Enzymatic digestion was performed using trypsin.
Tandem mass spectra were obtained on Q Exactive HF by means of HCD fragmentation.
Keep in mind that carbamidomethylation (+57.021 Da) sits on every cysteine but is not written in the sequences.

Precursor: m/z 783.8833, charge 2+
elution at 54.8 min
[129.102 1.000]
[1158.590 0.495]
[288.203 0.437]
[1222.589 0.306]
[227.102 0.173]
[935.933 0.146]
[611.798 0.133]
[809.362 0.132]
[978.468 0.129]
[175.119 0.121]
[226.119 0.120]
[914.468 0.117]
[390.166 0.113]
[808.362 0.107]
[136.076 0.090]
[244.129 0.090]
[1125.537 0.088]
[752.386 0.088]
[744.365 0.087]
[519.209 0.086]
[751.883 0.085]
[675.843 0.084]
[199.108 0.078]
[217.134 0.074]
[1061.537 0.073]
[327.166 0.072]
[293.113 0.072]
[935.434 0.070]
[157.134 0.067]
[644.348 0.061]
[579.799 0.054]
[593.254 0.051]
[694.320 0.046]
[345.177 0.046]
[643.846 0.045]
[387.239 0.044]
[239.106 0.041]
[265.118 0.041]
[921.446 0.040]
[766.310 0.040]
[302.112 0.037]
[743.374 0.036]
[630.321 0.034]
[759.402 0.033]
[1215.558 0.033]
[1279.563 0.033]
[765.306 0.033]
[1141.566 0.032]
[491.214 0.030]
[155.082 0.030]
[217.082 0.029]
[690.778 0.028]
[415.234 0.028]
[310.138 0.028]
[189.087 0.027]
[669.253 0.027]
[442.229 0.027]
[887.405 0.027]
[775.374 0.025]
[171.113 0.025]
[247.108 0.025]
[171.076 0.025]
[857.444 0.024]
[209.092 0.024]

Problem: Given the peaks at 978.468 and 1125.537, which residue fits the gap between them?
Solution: Observed 147.069, residue mass 147.068, matched to phenylalanine (F).

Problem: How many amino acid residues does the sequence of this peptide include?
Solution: Number of residues: 14.

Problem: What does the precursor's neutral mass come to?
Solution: 1565.752 Da, from (m/z − 1.00728) × 2.

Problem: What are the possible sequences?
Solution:
1. TDKPFGINGSM[Oxidation]DLR	99%

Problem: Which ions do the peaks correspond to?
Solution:
175.119 y1
288.203 y2
694.320 y6
808.362 y7
921.446 y8
978.468 y9
1125.537 y10
1222.589 y11
611.798 y11++
675.843 y12++
217.082 b2
345.177 b3
442.229 b4
759.402 b7
1279.563 b12
630.321 y6-CH4SO
744.365 y7-CH4SO
857.444 y8-CH4SO
914.468 y9-CH4SO
1061.537 y10-CH4SO
1158.590 y11-CH4SO
579.799 y11-CH4SO++
643.846 y12-CH4SO++
327.166 b3-H2O
1215.558 b12-CH4SO
189.087 a2
751.883 precursor-CH4SO++
775.374 precursor-NH3++
415.234 PFGI internal
644.348 y12-CH4SO++ iso1
752.386 precursor-CH4SO++ iso1

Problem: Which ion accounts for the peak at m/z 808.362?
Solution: m/z 808.362 is y7: the last 7 residues (NGSMDLR), charge 1+.

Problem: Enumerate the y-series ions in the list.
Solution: y1, y2, y6, y7, y8, y9, y10, y11 and y12.

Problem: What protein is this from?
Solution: Photosystem II 10 kDa polypeptide, chloroplastic (PSBR, P27202, Arabidopsis thaliana), residues 49 to 62; it is shared, with other genes numbering 1.